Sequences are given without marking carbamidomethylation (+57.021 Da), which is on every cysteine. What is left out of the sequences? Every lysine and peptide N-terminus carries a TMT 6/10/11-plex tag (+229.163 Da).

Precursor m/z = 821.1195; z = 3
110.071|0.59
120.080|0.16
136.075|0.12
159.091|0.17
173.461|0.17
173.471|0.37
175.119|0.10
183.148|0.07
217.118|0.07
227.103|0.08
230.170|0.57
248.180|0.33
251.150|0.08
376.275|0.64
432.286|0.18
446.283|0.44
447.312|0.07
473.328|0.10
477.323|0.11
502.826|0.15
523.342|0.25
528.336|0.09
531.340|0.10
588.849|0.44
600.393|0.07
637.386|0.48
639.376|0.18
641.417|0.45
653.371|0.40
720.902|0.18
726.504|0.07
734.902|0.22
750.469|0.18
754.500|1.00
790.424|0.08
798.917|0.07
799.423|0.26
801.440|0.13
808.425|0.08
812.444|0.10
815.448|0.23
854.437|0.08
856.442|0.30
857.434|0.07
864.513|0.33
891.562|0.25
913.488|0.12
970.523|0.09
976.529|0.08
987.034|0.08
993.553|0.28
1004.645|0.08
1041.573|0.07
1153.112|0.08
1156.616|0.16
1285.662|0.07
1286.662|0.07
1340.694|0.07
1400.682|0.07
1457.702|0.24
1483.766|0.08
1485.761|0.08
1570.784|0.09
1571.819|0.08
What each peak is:
* 376.275 = y1 +K
* 523.342 = y2 +F
* 637.386 = y3 +N
* 750.469 = y4 +L
* 864.513 = y5 +N
* 993.553 = y6 +E
* 1156.616 = y7 +Y
* 1285.662 = y8 +E
* 1400.682 = y9 +D
* 1457.702 = y10 +G
* 1570.784 = y11 +L
* 854.437 = y12(2+) +H
* 528.336 = b3 +QLG
* 641.417 = b4 +L
* 754.500 = b5 +L
* 891.562 = b6 +H
* 446.283 = b6(2+)
* 1004.645 = b7 +L
* 502.826 = b7(2+)
* 531.340 = b8(2+) +G
* 588.849 = b9(2+) +D
* 653.371 = b10(2+) +E
* 734.902 = b11(2+) +Y
* 799.423 = b12(2+) +E
* 856.442 = b13(2+) +N
* 976.529 = y6-17
* 790.424 = b12-18(2+)
* 726.504 = a5
* 815.448 = p-17(3+)
* 251.150 = int LH
* 110.071 = imm(H)
* 120.080 = imm(F)
* 136.075 = imm(Y)
* 230.170 = whole tag
* 1286.662 = y8+i
Candidate peptides: {"QLGLLHLGDEYENLNFK": "85%", "LQGLLHLGDEYENLNFK": "10%"}
These differ by one swap of neighbours.
Modified residues: only the fixed ones
Monoisotopic mass: 2460.3419 Da
Precursor mass error: -2.1 ppm
Intensity explained: 73%
Cleavages seen: 14 of 16
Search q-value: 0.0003
Source protein: Transmembrane GTPase-like protein (CTHT_0026580, G0S6K9)
Observed mass: 2460.337 Da

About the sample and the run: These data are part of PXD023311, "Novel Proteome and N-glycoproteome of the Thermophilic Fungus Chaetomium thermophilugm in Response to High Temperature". Sample from Thermochaetoides thermophila. The sample: strain: CGMCC 3.17990; material: mycelium; medium: CCM medium; time: 3 days growth; temperature: 30, 50 and 55 °C mixed in one TMT set; fraction: 6. Digestion protease: trypsin. Fragmentation was carried out by HCD, with Q Exactive Plus as the instrument.